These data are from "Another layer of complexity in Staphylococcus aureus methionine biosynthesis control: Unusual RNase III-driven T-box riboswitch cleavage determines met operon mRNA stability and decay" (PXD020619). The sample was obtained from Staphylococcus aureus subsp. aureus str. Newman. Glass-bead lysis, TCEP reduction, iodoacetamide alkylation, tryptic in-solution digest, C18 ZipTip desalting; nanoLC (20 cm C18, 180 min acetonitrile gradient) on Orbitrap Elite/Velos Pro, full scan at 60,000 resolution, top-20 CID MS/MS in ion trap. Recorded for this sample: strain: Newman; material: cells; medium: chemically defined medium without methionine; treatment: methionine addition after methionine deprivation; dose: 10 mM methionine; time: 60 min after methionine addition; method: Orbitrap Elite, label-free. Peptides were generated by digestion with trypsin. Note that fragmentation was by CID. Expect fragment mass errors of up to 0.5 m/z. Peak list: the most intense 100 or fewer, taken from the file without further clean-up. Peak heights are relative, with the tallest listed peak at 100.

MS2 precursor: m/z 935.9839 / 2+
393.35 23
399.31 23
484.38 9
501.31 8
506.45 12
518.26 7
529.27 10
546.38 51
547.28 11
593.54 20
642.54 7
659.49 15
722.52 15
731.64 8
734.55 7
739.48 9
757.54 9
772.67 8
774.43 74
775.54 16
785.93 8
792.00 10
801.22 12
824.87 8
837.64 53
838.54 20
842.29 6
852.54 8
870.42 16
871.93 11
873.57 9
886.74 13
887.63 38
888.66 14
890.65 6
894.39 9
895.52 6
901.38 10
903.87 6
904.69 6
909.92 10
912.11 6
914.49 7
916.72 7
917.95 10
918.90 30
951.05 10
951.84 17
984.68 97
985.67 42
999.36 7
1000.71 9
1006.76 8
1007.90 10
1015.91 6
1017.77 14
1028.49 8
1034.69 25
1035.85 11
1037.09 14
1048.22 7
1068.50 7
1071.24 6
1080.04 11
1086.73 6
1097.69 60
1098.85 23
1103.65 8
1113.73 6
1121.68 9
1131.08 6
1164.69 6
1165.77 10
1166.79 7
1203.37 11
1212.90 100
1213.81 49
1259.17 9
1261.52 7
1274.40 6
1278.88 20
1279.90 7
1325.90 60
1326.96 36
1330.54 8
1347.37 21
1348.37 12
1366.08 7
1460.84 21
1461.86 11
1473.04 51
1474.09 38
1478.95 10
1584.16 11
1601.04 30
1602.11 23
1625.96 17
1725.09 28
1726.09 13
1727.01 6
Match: (+57.02)-VNQFLDLFDESLFVK
Match probability: 50%
Precursor neutral mass: 1869.953 Da
Fragment ions:
393.35: y3
399.31: b3
506.45: y4
529.27: b4-NH3
546.38: b4
547.28: b4 iso1
593.54: y5
642.54: b5-NH3
659.49: b5
722.52: y6
757.54: b6-NH3
774.43: b6
775.54: b6 iso1
801.22: y13^2
837.64: y7
838.54: y7 iso1
887.63: b7
888.66: b7 iso1
984.68: y8
985.67: y8 iso1
1006.76: a8
1017.77: b8-NH3
1034.69: b8
1035.85: b8 iso1
1097.69: y9
1098.85: y9 iso1
1212.90: y10
1213.81: y10 iso1
1278.88: b10
1279.90: b10 iso1
1325.90: y11
1326.96: y11 iso1
1460.84: b12-H2O
1473.04: y12
1474.09: y12 iso1
1478.95: b12
1601.04: y13
1602.11: y13 iso1
1625.96: b13
1725.09: b14
1726.09: b14 iso1